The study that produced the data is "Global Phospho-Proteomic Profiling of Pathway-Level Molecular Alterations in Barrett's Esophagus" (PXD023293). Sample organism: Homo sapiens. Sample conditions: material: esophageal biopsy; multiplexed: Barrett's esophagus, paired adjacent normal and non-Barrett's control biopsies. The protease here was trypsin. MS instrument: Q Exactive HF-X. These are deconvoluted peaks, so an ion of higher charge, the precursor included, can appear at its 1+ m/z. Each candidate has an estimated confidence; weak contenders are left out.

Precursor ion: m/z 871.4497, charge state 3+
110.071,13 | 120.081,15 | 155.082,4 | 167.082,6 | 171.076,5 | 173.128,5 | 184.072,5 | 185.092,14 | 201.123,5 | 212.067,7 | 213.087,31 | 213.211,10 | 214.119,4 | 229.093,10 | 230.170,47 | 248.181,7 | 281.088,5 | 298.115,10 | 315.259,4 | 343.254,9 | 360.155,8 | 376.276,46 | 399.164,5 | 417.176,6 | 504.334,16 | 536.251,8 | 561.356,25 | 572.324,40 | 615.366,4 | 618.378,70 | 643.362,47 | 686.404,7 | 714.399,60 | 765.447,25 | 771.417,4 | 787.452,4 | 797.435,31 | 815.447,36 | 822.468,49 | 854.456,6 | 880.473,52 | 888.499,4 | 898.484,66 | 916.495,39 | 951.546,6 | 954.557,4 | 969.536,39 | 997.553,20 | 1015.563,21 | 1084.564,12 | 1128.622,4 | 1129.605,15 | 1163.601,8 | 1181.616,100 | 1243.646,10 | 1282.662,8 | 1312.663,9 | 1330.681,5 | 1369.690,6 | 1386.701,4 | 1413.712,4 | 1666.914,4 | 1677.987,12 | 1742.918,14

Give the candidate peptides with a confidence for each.
[TMT6plex]-IGGDAATTVNNSTPDFGFGGQK[TMT6plex]
Assignment confidence: firm
Other contenders: n/a

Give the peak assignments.
y9 = 1181.616 | y4 = 618.378 | b8-18 = 898.484 | b6 = 714.399 | y6 = 822.468 | b5 = 643.362 | tag ion = 230.170 | y1 = 376.276 | b4 = 572.324 | b8 = 916.495 | y7 = 969.536 | b7 = 815.447 | b7-18 = 797.435 | PD internal = 213.087 | y3 = 561.356 | y5 = 765.447 | b9 = 1015.563 | b9-18 = 997.553 | y2 = 504.334 | b10 = 1129.605 | immonium F = 120.081 | PD-28 internal = 185.092 | y8 = 1084.564 | NN internal = 229.093 | b11 = 1243.646 | b12-18 = 1312.663 | b1 = 343.254 | y9-18 = 1163.601 | PDF internal = 360.155 | y10 = 1282.662 | a6 = 686.404 | y11 = 1369.690 | NNST internal = 417.176 | TV-28 internal = 173.128 | b12 = 1330.681 | TV internal = 201.123 | b13-18 = 1413.712 | a7 = 787.452 | a1 = 315.259 | a5 = 615.366 | VN internal = 214.119 | a8 = 888.499

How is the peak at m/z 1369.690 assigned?
m/z 1369.690 is y11: the last 11 residues (STPDFGFGGQK), charge 1+.